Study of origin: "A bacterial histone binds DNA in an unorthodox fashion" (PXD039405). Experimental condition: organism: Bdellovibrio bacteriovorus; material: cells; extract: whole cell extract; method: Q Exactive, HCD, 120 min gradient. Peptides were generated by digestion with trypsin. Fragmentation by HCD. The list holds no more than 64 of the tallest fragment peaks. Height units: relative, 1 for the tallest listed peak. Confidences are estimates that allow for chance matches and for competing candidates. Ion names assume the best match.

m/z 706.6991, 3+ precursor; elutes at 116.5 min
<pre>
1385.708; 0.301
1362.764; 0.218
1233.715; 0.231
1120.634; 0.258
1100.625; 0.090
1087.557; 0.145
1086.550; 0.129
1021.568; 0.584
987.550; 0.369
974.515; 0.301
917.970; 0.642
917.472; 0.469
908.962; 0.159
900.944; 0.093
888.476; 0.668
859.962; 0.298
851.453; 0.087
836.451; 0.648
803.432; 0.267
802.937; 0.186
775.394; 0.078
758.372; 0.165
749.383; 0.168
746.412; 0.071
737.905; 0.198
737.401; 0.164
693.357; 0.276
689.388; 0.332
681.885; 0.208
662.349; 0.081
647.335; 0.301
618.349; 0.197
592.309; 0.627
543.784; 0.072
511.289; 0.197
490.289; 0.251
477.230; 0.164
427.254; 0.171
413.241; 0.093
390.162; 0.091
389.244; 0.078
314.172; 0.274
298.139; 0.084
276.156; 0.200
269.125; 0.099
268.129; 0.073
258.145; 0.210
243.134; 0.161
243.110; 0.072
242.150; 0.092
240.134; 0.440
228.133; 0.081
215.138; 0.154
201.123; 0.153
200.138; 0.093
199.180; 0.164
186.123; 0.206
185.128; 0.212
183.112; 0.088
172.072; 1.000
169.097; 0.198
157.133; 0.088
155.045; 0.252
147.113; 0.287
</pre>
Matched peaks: y(1) (147.113), b(2)-NH3 (155.045), b(2) (172.072), internal NL-CO (200.138), internal TL (215.138), internal NL (228.133), internal NQ (243.110), internal EL (243.134), y(2)-H2O (258.145), b(3)-NH3 (268.129), y(2) (276.156), y(3) (389.244), y(4) (490.289), y(8)++ (511.289), y(5) (618.349), y(11)++ (681.885), y(6) (689.388), y(12)-NH3++ (737.401), y(12)-NH3++ isotope (737.905), y(13)++ (802.937), y(13)++ isotope (803.432), y(7) (836.451), y(14)-NH3++ (851.453), y(14)++ (859.962), y(15)-NH3++ (908.962), y(15)++ (917.472), y(15)++ isotope (917.970), y(8) (1021.568), y(9) (1120.634), y(10) (1233.715), y(11) (1362.764)
Peptide call: GNLDNNQELVK(cam)FAQTLEK (prob. 90%)
Modified residues: carbamidomethylation on K11 | Chemical formula: C91H148N26O32 | Theoretical neutral mass: 2117.0753 Da | Precursor error: +0.1 ppm | Bond coverage: 15 of 17 | From protein: Isocitrate dehydrogenase [NADP] (B9G79_01070, A0A1Z3N448) | Organism: Bdellovibrio bacteriovorus